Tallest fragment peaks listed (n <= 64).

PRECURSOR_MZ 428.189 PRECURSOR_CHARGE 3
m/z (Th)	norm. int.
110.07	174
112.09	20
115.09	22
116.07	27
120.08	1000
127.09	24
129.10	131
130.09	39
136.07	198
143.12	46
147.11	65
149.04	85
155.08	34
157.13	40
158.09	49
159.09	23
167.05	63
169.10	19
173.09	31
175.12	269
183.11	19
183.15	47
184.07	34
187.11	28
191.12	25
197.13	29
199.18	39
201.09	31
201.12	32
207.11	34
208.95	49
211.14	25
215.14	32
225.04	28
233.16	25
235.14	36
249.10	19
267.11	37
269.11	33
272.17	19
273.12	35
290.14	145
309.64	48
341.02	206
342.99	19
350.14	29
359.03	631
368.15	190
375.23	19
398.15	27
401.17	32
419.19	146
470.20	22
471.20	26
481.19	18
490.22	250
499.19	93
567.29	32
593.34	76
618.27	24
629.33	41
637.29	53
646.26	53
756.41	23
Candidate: TEHMFFAEDR [firm]
Modifications: none
Chemical formula: C56H79N15O18S
Calculated mass: 1281.5448 Da
Share of listed intensity explained: 51%
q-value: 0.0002
Order not fixed by the main ion series: T1-H3
What each peak is: [(120.08, "Imm-F"), (175.12, "y1"), (490.22, "y4"), (368.15, "b3"), (110.07, "Imm-H"), (419.19, "y3"), (290.14, "y2"), (499.19, "b4"), (646.26, "b5"), (637.29, "y5"), (158.09, "y1-17"), (267.11, "internal EH"), (273.12, "y2-17"), (269.11, "internal HM"), (401.17, "y3-18"), (201.09, "y3-18^2"), (350.14, "b3-18"), (112.09, "Imm-R-17"), (249.10, "internal EH-18"), (481.19, "b4-18")]

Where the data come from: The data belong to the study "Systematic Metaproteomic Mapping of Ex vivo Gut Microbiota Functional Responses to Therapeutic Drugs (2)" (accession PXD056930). The sample: organism: human gut metagenome; material: feces (ex vivo cultured gut microbiota). Protease: trypsin. Fragmentation was carried out by HCD, with Orbitrap Exploris 480 as the instrument.